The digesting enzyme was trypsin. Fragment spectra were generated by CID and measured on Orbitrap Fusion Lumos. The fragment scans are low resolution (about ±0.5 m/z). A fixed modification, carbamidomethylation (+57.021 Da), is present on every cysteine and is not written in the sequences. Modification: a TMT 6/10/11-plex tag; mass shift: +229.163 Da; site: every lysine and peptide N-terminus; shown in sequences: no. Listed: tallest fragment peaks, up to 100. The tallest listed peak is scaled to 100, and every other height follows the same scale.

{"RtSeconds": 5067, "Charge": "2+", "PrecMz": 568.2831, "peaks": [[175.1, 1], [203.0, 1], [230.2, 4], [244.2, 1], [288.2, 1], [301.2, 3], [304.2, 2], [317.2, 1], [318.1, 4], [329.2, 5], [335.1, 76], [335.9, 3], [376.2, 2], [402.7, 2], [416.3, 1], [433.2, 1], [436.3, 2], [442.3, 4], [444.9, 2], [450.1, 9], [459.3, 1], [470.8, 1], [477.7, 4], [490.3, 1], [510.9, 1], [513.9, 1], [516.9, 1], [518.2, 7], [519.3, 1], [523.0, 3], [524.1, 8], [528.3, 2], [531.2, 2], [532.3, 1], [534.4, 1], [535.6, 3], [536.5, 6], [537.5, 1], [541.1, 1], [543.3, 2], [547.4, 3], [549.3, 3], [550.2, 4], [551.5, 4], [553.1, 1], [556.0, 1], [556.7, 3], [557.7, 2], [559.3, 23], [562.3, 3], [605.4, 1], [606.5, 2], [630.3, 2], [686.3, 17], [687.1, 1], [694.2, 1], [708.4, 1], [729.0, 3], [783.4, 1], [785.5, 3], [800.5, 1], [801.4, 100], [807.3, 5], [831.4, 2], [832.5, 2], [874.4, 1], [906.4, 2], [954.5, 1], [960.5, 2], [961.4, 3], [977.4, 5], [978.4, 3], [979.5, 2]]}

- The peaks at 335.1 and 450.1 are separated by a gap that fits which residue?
  Observed 115.0, residue mass 115.0, matched to aspartate (D).

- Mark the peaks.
  y2 at 335.1, y3 at 450.1, y6 at 807.3, b1 at 329.2, b2 at 442.3, b4 at 686.3, b5 at 801.4, b6 at 961.4, y2-NH3 at 318.1, a1 at 301.2, precursor-H2O^2 at 559.3

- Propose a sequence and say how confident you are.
  VIEDDCR 0.90

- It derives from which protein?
  Complement C8 alpha chain (C8a, D3ZWD6), residues 135 to 141.

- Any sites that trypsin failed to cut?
  Missed cleavages: none.

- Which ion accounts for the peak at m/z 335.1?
  m/z 335.1 is labelled y2, which refers to the last 2 residues (CR), charge 1+.

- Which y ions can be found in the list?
  y2, y3 and y6.